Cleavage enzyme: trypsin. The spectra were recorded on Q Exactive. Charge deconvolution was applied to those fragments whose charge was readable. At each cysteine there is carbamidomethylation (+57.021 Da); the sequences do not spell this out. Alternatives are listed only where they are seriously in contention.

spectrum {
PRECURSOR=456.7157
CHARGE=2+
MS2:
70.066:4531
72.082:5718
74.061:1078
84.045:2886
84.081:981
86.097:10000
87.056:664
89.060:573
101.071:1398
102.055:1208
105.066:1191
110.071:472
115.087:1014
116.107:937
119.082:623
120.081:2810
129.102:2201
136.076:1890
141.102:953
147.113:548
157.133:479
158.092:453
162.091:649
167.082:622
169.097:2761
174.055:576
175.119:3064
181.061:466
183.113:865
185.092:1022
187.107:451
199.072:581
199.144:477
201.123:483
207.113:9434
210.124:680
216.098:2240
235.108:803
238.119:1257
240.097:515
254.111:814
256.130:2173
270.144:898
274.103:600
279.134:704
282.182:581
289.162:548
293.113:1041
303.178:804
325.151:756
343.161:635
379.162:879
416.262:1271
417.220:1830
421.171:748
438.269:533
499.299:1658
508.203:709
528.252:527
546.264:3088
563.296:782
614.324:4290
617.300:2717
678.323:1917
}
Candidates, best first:
* SFDM(+15.99)LQR | 99%
Mods: oxidation on M4 | Precursor mass error: -0.3 ppm | Share of listed intensity explained: 42% | Observed mass: 911.417 Da | Order not fixed by the main ion series: S1-F2
Fragment ions: 84.05 (immonium Q-17), 86.10 (immonium L/I), 101.07 (immonium Q), 120.08 (immonium F), 158.09 (y1-17), 175.12 (y1), 207.11 (a2), 235.11 (b2), 303.18 (y2), 416.26 (y3), 499.30 (y4-64), 563.30 (y4), 614.32 (y5-64), 678.32 (y5)